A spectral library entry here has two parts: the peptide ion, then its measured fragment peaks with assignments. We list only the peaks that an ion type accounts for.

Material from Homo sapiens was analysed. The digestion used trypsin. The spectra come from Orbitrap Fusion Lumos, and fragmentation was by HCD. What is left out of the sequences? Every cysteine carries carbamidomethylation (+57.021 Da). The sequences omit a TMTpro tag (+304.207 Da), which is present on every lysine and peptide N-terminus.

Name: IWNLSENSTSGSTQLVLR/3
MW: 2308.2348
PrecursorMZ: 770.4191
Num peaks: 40
171.076 6 int. ST-H2O
175.119 14 y1
189.087 5 int. ST
199.071 6 int. SE-H2O
202.082 7 int. NS
217.081 10 int. SE
288.203 22 y2
301.129 5 int. WN
305.214 5 cleaved tag
313.114 5 int. SEN-H2O
331.124 6 int. SEN
387.271 14 y3
390.304 6 a1
418.299 60 b1
500.355 12 y4
604.378 26 b2
628.414 12 y5
690.426 5 a3
718.421 100 b3
729.461 15 y6
803.509 9 a4
816.493 20 y7
831.505 47 b4
873.515 61 y8
900.527 13 b5-H2O
918.537 26 b5
942.536 5 y9-H2O
960.547 81 y9
1029.568 9 b6-H2O
1047.579 25 b6
1061.594 43 y10
1148.626 28 y11
1161.623 10 b7
1244.660 6 y12-H2O
1245.647 8 y12-NH3
1262.670 22 y12
1374.689 6 y13-NH3
1391.715 10 y13
1461.720 6 y14-NH3
1478.746 8 y14
How sure: firm

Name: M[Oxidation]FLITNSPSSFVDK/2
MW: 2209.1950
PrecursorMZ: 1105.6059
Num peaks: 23
305.214 34 cleaved tag
451.320 100 y1
535.321 17 b2-CH4SO
566.347 40 y2
648.404 26 b3-CH4SO
665.414 13 y3
712.404 50 b3
761.489 37 b4-CH4SO
812.485 19 y4
825.487 38 b4
862.537 17 b5-CH4SO
899.514 14 y5
926.539 13 b5
976.585 17 b6-CH4SO
1040.580 14 b6
1063.611 33 b7-CH4SO
1073.605 78 parent-CH4SO(2+)
1083.601 51 y7
1097.094 17 parent-NH3(2+)
1170.633 22 y8
1284.677 27 y9
1385.725 34 y10
1498.801 20 y11
How sure: firm

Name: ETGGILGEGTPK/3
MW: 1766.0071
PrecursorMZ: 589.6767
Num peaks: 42
141.066 1 int. TG-H2O
143.118 1 int. GI-CO
159.076 7 int. TG
169.061 1 int. GE-H2O
171.113 4 int. GI
187.071 9 int. GE
244.093 6 int. GEG
274.690 35 y2(2+)
300.155 3 int. LGE
305.215 4 cleaved tag
316.209 2 y3-H2O(2+)
344.720 12 y4-H2O(2+)
345.141 3 int. GEGT
357.177 2 int. LGEG
434.257 6 b1
437.752 3 y6-H2O(2+)
451.321 22 y1
494.294 2 y7-H2O(2+)
535.305 3 b2
548.373 100 y2
583.674 1 parent-H2O(3+)
592.327 4 b3
621.354 1 a4
649.348 58 b4
649.420 4 y3
688.432 9 y4-H2O
706.443 9 y4
734.437 21 a5
744.421 2 b5-H2O
762.432 95 b5
817.474 2 y5-H2O
847.521 2 a6
874.497 8 y6-H2O
875.515 27 b6
892.506 5 y6
932.537 13 b7
987.580 1 y7-H2O
1033.584 2 a8
1061.580 6 b8
1118.601 4 b9
1191.653 2 a10
1219.649 2 b10
How sure: firm

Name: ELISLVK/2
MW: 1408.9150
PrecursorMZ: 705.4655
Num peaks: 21
305.215 17 cleaved tag
406.262 10 a1
434.257 77 b1
451.321 100 y1
519.347 11 a2
547.342 79 b2
550.389 55 y2
632.431 12 a3
660.426 84 b3
663.473 31 y3
696.460 12 parent-H2O(2+)
729.447 10 b4-H2O
747.458 57 b4
750.505 99 y4
832.546 10 a5
842.531 36 b5-H2O
860.542 59 b5
863.589 38 y5
931.615 5 a6
959.610 73 b6
976.672 39 y6
How sure: firm